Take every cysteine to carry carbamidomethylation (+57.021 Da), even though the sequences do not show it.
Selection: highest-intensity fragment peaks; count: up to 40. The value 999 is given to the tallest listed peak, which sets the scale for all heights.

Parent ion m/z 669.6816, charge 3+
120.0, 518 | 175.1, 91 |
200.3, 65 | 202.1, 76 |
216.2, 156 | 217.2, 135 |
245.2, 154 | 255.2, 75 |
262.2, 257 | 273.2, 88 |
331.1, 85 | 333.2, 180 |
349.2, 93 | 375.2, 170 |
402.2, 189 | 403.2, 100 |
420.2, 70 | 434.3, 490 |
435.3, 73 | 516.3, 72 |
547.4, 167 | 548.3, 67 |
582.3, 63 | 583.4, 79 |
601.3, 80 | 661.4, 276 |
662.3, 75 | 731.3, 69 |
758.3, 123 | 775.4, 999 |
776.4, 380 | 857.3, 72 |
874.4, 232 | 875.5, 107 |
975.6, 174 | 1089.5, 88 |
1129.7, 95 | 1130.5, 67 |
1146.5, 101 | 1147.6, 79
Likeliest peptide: FNSAITNLGNTVNNLTSAR [very strong]
PTMs: none
Molecular formula: C84H139N27O30
Theoretical neutral mass: 2006.0181 Da
Mass error: +2.4 ppm
Share of listed intensity explained: 79%
Bonds covered: 13 of 18
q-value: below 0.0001
Annotation:
y1 175.1
y3 333.2
y4 434.3
y5 547.4
y6 661.4
y7 775.4
y8 874.4
y9 975.6
y10 1089.5
y11 1146.5
b2 262.2
b3 349.2
b4 420.2
y7-NH3 758.3
b2-NH3 245.2
b4-H2O 402.2
b5-NH3 516.3
b3-H2O or y6²⁺ 331.1
Imm-F 120.0
y4 13C 435.3
y5 13C 548.3
y6 13C 662.3
y7 13C 776.4
y8 13C 875.5
y11 13C 1147.6

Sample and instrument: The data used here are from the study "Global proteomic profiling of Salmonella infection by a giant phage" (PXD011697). In terms of species, the sample is from Salmonella phage SPN3US. The sample: material: cells; medium: M9CA medium with glucose. The digesting enzyme was trypsin. MS used: Orbitrap Fusion Lumos. Fragment masses are of low resolution, good to about 0.5 m/z.